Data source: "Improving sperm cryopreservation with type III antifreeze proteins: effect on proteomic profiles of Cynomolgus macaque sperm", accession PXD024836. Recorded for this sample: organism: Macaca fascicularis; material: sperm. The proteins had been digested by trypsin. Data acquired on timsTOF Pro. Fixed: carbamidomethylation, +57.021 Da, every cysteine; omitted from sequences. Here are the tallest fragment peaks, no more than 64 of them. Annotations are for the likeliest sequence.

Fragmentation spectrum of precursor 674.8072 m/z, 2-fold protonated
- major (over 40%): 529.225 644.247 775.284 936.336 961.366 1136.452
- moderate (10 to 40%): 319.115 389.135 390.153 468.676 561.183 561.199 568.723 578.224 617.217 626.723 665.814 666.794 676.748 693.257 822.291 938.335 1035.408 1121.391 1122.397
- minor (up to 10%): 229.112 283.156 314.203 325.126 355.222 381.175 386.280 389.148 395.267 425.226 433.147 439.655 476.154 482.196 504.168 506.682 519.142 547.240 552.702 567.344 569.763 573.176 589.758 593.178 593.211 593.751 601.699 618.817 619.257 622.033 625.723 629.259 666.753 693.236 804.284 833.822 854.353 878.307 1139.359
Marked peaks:
m/z 578.224: y4
m/z 693.257: y5 +D
m/z 822.291: y6 +E
m/z 936.336: y7 +N
m/z 468.676: y7^2+
m/z 1035.408: y8 +V
m/z 1136.452: y9 +T
m/z 568.723: y9^2+
m/z 314.203: b3 +LVT
m/z 561.199: y4-NH3
m/z 804.284: y6-H2O
m/z 395.267: b4-H2O
m/z 665.814: prec-H2O^2+
m/z 519.142: int(NEDC)
Putative IDs:
1) LVTVNEDCNER: very high, 99%
Mods: only the fixed ones
Molecular formula: C53H89N17O22S
Calculated monoisotopic mass: 1347.6089 Da
Precursor error: -6.7 ppm
Neutral mass: 1347.600 Da